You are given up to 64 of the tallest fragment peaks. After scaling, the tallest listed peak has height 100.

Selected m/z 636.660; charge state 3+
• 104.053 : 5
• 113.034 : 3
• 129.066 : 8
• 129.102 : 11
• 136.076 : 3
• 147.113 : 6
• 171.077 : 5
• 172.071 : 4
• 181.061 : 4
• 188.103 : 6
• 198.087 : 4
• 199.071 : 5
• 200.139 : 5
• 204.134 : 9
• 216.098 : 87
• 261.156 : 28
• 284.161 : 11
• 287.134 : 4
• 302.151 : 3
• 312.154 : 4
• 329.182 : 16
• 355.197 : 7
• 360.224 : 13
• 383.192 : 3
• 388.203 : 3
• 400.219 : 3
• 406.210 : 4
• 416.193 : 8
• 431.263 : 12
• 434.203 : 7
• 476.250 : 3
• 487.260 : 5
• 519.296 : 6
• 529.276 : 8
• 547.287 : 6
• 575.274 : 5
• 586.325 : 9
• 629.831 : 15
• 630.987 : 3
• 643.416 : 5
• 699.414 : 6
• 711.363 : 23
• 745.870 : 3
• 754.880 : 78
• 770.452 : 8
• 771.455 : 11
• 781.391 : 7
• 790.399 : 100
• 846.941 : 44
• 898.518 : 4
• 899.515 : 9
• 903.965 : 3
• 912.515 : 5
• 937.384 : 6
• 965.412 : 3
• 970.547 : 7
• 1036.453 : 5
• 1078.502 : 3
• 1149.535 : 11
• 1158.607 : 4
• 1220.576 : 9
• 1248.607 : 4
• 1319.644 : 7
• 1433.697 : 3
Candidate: TNIASYSCRPGDVIAVGGK [99%]
Mods: none; Molecular formula: C81H134N24O27S; Protein's organism: Akkermansia muciniphila; Measured neutral mass: 1906.958 Da; Stretches of unproven order: S7-R9, P10-D12, V13-I14
Assignments: 129.102 y1-H2O | 136.076 immonium Y | 147.113 y1 | 188.103 a2 | 198.087 b2-H2O | 199.071 b2-NH3 | 204.134 y2 | 216.098 b2 | 261.156 y3 | 312.154 b3-NH3 | 329.182 b3 | 360.224 y4 | 383.192 b4-NH3 | 400.219 b4 | 431.263 y5 | 629.831 y13^2 | 630.987 prec-NH3^3 | 643.416 y7 | 711.363 y14^2 | 745.870 y15-H2O^2 | 754.880 y15^2 | 781.391 y16-H2O^2 | 790.399 y16^2 | 846.941 y17^2 | 903.965 y18^2 | 912.515 y10
Probable second peptide in the scan: IGMAQALVQSPR/2 at m/z 635.85, with 302.151 b3 | 487.260 y4 | 699.414 y6 | 770.452 y7

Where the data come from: Sampled organism(s): Akkermansia muciniphila ATCC BAA-835. Sample details: strain: MucT (ATCC BAA-835); material: cells; medium: basal medium; treatment: vehicle control; time: 12 h. The sample was digested using trypsin. Fragmentation was carried out by HCD, with Orbitrap Exploris 480 as the instrument.